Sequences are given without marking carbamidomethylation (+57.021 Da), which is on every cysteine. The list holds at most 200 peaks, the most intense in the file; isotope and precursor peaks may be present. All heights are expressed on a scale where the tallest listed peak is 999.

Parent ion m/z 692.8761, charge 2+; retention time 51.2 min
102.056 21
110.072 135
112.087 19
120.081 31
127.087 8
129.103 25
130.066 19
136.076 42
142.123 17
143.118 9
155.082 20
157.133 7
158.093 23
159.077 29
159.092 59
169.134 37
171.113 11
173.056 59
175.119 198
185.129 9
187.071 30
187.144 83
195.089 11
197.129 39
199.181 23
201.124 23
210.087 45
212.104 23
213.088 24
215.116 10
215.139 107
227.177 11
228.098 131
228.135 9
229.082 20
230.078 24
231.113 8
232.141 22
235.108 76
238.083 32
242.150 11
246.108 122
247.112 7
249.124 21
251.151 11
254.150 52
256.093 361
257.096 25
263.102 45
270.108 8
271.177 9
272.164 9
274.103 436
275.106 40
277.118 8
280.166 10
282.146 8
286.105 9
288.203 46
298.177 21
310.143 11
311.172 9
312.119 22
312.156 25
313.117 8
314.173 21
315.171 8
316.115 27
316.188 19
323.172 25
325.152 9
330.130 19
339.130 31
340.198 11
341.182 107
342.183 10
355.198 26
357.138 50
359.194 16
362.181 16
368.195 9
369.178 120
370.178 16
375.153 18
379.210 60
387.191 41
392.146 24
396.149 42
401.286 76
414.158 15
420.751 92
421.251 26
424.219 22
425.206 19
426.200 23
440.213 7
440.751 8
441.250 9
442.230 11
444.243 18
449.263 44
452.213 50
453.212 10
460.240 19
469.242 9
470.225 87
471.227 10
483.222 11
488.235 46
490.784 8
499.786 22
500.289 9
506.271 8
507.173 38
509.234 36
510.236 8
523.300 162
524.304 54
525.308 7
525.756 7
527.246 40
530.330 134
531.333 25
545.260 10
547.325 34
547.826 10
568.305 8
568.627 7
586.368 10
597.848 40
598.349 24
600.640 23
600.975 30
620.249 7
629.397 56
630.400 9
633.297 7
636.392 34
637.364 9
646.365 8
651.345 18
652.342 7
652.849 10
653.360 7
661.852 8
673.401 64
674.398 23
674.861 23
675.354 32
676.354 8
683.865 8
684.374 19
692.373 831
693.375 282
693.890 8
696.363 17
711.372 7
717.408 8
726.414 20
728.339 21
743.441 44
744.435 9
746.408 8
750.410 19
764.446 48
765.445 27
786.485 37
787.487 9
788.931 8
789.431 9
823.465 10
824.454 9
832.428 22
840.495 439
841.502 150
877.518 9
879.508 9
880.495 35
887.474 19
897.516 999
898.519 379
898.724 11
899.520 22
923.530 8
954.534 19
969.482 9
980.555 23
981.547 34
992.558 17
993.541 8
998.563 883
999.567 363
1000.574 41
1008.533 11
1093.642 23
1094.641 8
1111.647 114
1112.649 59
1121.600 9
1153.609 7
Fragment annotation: 102.06 (immonium E), 112.09 (immonium R-17), 127.09 (internal GP-28), 155.08 (internal GP), 158.09 (y1-17), 159.08 (internal GT), 173.06 (b2), 175.12 (y1), 187.14 (internal TL-28), 197.13 (internal TL-18), 199.18 (internal LL-28), 212.10 (internal PN), 215.14 (internal TL), 227.18 (internal LL), 246.11 (a3), 247.11 (a3 13C), 256.09 (b3-18), 257.10 (b3-18 13C), 271.18 (y2-17), 274.10 (b3), 275.11 (b3 13C), 288.20 (y2), 298.18 (internal TLT-18), 311.17 (internal PNV), 316.19 (internal TLT), 359.19 (a4), 368.20 (internal GPNV), 369.18 (b4-18), 370.18 (b4-18 13C), 387.19 (b4), 401.29 (y3), 420.75 (y7(2+)), 421.25 (y7(2+) 13C), 440.21 (internal PNVE), 440.75 (y8-17(2+)), 441.25 (y8-17(2+) 13C), 449.26 (y8(2+)), 460.24 (a5), 470.23 (b5-18), 471.23 (b5-18 13C), 488.24 (b5), 490.78 (y9-18(2+)), 499.79 (y9(2+)), 500.29 (y9(2+) 13C), 527.25 (b6-18), 530.33 (y4), 531.33 (y4 13C), 545.26 (b6), 547.33 (y10-18(2+)), 547.83 (y10-18(2+) 13C), 597.85 (y11-18(2+)), 598.35 (y11-18(2+) 13C), 629.40 (y5), 630.40 (y5 13C), 683.87 (prec-18(2+)), 726.41 (y6-17), 743.44 (y6), 823.47 (y7-17), 840.50 (y7), 841.50 (y7 13C), 879.51 (y8-18), 880.50 (y8-17), 897.52 (y8), 898.52 (y8 13C), 899.52 (y8 13C2), 980.56 (y9-18), 998.56 (y9), 999.57 (y9 13C), 1000.57 (y9 13C2), 1093.64 (y10-18), 1094.64 (y10-18 13C), 1111.65 (y10), 1112.65 (y10 13C)
Candidate peptides:
1) DGTLTGPNVELLR, 0.99
PTMs: none
Elemental formula: C59H101N17O21
Calculated mass: 1383.7358 Da
Share of listed intensity explained: 61%
Backbone bonds with an ion: 11 of 12
Protein match: 1-(5-phosphoribosyl)-5-[(5-phosphoribosylamino)methylideneamino] imidazole-4-carboxamide isomerase (hisA, Q0RFX1)
Residues: 173-185
Taxon: Frankia alni
Precursor neutral mass: 1383.738 Da
Residues whose order the peaks leave open: D1-G2
Likely also present: DFEDIQIPPGPR, charge 2, m/z 692.35; its peaks: 263.10 (b2), 392.15 (b3), 507.17 (b4), 523.30 (y5), 764.45 (y7), 992.56 (y9), 1121.60 (y10)

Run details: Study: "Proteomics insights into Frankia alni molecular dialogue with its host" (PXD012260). The sample is from Frankia alni ACN14a. Conditions of this sample: strain: ACN14a. Protein cleavage by trypsin. Source instrument: Q Exactive.